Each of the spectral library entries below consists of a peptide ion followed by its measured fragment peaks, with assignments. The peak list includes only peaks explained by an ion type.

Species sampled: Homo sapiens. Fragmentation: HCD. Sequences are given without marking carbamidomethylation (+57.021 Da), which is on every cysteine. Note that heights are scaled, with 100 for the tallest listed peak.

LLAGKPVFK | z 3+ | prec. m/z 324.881
120.082  11 = immonium F; 129.066  3 = int AG
129.103  100 = y1-H2O+; 130.087  18 = y1-NH3+
147.113  19 = y1+; 157.134  15 = int LA-CO
185.129  6 = int LA; 186.125  29 = int GK
197.129  29 = y3++; 199.181  55 = a2+
227.176  8 = b2+; 245.656  4 = y4++
257.161  4 = int AGK; 276.172  11 = y2-H2O+
294.183  46 = y2+; 309.703  3 = y5++
338.215  8 = y6++; 344.198  18 = int PVF
365.220  3 = y7-NH3++; 373.734  26 = y7++
382.247  3 = int GKPV; 393.252  6 = y3+
430.278  2 = y8++; 472.295  9 = y4-H2O+
490.305  78 = y4+; 675.423  25 = y6+
746.459  13 = y7+
Posterior probability: 99%

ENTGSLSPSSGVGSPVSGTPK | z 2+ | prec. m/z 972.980
216.098  4 = a2+; 244.166  6 = y2+
327.129  6 = b3-H2O+; 384.150  5 = b4-H2O+
471.186  13 = b5-H2O+; 489.263  7 = y5+
584.266  6 = b6-H2O+; 628.826  7 = y14++
671.300  19 = b7-H2O+; 672.293  16 = b7-NH3+
685.388  28 = y7+; 689.313  6 = b7+
772.413  7 = y8+; 829.441  26 = y9+
985.540  6 = y11+; 1072.566  13 = y12+
1159.596  5 = y13+; 1256.653  100 = y14+
1343.690  37 = y15+
Posterior probability: 99%

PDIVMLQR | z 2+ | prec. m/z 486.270
175.119  12 = y1+; 185.092  22 = a2+
213.087  100 = b2+; 242.150  2 = int LQ
286.151  3 = y2-NH3+; 298.177  5 = a3+
303.178  8 = y2+; 326.171  47 = b3+
344.199  1 = int IVM; 397.246  10 = a4+
399.235  2 = y3-NH3+; 416.262  19 = y3+
425.240  11 = b4+; 530.274  3 = y4-NH3+
547.303  70 = y4+; 556.278  3 = b5+
629.347  2 = y5-NH3+; 646.372  71 = y5+
759.455  51 = y6+; 874.482  34 = y7+
Posterior probability: 99%

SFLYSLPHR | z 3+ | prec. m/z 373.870
110.072  3 = immonium H; 120.081  33 = immonium F
136.076  47 = immonium Y; 158.093  2 = y1-NH3+
175.119  20 = y1+; 205.119  7 = y3++
207.113  100 = a2+; 223.108  4 = int YS-CO
233.092  3 = int YS-H2O; 235.109  12 = b2+
249.160  29 = int LY-CO; 251.102  5 = int YS
261.661  2 = y4++; 277.156  8 = int LY
295.151  4 = y2-NH3+; 312.177  6 = y2+
346.176  9 = int LYS-H2O; 348.192  3 = b3+
364.187  7 = int LYS; 386.707  3 = y6++
391.221  3 = y3-H2O+; 392.205  9 = y3-NH3+
409.231  58 = y3+; 522.316  11 = y4+
592.321  2 = y5-NH3+; 609.347  71 = y5+
754.399  2 = y6-H2O+; 772.409  23 = y6+
Posterior probability: 99%